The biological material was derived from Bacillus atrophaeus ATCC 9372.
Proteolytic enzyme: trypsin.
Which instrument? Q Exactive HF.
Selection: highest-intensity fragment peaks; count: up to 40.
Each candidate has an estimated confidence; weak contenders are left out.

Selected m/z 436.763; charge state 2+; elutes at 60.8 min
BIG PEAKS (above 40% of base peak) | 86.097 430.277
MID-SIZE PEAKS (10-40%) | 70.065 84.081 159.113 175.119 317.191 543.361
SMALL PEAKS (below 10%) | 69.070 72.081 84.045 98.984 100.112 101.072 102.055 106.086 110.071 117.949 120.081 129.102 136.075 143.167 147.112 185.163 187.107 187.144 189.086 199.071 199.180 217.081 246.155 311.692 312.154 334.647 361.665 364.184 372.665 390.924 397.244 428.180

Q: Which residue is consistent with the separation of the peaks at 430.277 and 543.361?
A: Difference 113.084, in line with leucine or isoleucine (L/I) (residue mass 113.084).

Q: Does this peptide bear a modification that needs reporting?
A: None to report.

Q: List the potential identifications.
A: ESIILAAR
Conf.: 0.99

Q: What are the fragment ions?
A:
84.045  imm. E-H2O
86.097  imm. L/I
102.055  a(1)
175.119  y(1)
189.086  a(2)
199.071  b(2)-H2O
217.081  b(2)
246.155  y(2)
312.154  b(3)-H2O
317.191  y(3)
430.277  y(4)
543.361  y(5)

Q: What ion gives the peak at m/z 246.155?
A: The m/z 246.155 peak is y(2), meaning the last 2 residues (AR), charge 1+.

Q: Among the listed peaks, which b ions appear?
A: b2.